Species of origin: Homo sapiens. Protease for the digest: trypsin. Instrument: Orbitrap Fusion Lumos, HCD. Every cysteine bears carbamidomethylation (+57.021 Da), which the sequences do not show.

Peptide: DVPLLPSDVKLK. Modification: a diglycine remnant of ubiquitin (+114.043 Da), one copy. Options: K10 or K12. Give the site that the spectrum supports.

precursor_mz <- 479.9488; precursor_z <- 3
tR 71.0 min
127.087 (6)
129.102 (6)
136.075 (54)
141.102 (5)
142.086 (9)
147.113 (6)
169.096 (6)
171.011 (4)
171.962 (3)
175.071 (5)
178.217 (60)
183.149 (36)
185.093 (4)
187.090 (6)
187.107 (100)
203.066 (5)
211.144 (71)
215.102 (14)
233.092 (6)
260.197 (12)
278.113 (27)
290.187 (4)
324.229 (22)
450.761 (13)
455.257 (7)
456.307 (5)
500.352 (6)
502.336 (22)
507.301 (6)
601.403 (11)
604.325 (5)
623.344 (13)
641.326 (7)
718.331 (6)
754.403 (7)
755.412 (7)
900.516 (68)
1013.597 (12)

Answer: K10 (DVPLLPSDVK[+114.0429]LK). Placement on K10 fits y1 at 147.113 and y2 at 260.197; placement on K12 does not.

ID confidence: almost certain, 99%
Fragment annotation: {"129.102": "y1-H2O", "147.113": "y1", "187.107": "a2", "215.102": "b2", "260.197": "y2", "324.229": "PLL internal", "450.761": "y7^2+", "502.336": "y3", "507.301": "y8^2+", "601.403": "y4", "623.344": "PLLPSD internal", "641.326": "PSDVK[+114.0429] internal", "900.516": "y7", "1013.597": "y8"}